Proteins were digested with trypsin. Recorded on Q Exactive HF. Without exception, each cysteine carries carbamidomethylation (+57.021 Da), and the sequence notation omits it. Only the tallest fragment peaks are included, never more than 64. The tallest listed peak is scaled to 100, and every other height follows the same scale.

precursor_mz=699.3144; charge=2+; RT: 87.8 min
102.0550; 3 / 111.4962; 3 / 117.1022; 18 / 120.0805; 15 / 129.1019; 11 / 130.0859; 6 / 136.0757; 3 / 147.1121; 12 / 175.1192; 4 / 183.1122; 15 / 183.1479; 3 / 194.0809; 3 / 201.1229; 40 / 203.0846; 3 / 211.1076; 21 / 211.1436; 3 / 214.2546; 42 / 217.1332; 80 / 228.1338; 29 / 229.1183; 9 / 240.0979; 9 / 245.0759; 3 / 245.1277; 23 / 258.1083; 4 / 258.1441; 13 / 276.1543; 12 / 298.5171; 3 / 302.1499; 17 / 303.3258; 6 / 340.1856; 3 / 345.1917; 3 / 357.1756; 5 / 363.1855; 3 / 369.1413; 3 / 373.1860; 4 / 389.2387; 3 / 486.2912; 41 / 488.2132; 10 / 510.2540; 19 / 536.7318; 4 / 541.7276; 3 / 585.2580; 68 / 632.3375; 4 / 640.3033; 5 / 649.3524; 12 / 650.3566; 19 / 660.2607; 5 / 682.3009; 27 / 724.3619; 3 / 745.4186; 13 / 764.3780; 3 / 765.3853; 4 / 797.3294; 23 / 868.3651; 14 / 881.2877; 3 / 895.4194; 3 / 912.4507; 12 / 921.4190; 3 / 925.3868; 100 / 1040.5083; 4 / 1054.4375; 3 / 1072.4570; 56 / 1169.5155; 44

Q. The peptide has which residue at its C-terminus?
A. The residue is lysine (K).

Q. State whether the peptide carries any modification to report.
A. None to report.

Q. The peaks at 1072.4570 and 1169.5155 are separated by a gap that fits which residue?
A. The residue matching the gap of 97.0585 is proline (P), residue mass 97.0528.

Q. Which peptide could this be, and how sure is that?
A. EVPFGADGDFSEK, probability 0.99

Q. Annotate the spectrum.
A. 147.1121 y1, 276.1543 y2, 363.1855 y3, 510.2540 y4, 682.3009 y6, 797.3294 y7, 868.3651 y8, 925.3868 y9, 1072.4570 y10, 536.7318 y10++, 1169.5155 y11, 585.2580 y11++, 229.1183 b2, 129.1019 y1-H2O, 130.0859 y1-NH3, 258.1441 y2-H2O, 1054.4375 y10-H2O, 211.1076 b2-H2O, 102.0550 a1, 201.1229 a2, 217.1332 internal PF-CO, 245.1277 internal PF, 302.1499 internal PFG, 373.1860 internal PFGA, 488.2132 internal PFGAD, 120.0805 immonium F

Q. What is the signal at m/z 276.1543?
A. The identity of the m/z 276.1543 peak is y2: the last 2 residues (EK), charge 1+.